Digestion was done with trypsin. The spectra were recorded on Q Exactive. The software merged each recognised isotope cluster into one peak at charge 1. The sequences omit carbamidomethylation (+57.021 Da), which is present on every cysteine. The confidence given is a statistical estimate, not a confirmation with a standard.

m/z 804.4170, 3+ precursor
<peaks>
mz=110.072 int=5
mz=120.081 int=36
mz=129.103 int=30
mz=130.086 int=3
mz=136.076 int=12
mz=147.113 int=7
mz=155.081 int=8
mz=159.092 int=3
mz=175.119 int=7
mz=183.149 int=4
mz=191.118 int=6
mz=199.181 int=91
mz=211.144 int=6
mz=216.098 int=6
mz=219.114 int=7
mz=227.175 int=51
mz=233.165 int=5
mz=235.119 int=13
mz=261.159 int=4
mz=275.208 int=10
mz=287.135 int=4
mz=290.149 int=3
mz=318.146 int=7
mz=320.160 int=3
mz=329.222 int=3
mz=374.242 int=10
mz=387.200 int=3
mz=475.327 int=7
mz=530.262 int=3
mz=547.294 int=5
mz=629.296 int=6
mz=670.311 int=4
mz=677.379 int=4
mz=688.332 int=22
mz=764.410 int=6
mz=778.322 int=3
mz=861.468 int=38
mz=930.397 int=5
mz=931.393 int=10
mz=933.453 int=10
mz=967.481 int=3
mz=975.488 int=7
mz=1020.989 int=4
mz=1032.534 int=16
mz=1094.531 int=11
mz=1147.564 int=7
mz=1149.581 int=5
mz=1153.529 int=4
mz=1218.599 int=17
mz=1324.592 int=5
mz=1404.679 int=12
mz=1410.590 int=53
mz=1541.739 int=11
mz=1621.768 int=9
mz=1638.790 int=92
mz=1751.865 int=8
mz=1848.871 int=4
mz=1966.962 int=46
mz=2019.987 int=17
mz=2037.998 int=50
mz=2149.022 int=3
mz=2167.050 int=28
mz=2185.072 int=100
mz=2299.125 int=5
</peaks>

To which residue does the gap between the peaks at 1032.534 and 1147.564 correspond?
Gap 115.030: aspartate (D), residue mass 115.027.

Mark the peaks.
110.072 Imm-H
120.081 Imm-F
129.103 y1-H2O
130.086 y1-NH3
147.113 y1
159.092 Imm-W
183.149 internal LP-CO
191.118 internal FA-CO
199.181 a2
211.144 internal LP
216.098 internal TN
219.114 internal FA
227.175 b2
233.165 internal LF-CO
235.119 internal PH
261.159 internal LF
275.208 y2
287.135 internal ATN
320.160 internal FAT
329.222 internal TVK
374.242 b3
475.327 y4
677.379 y6
764.410 y7
861.468 y8
933.453 y17^2
1032.534 y10
1147.564 y11
1149.581 y21^2
1218.599 y12
1404.679 y13
1541.739 y14
1621.768 y15-NH3
1638.790 y15
1751.865 y16
1966.962 y18
2167.050 y20-H2O
2185.072 y20

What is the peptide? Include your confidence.
LLFATNLPHWADGNPSSDTVKK
Probability correct: 99%

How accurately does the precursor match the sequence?
The computed m/z is 804.4166; the error is therefore +0.4 ppm.

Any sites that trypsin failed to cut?
It contains 1, located after K21.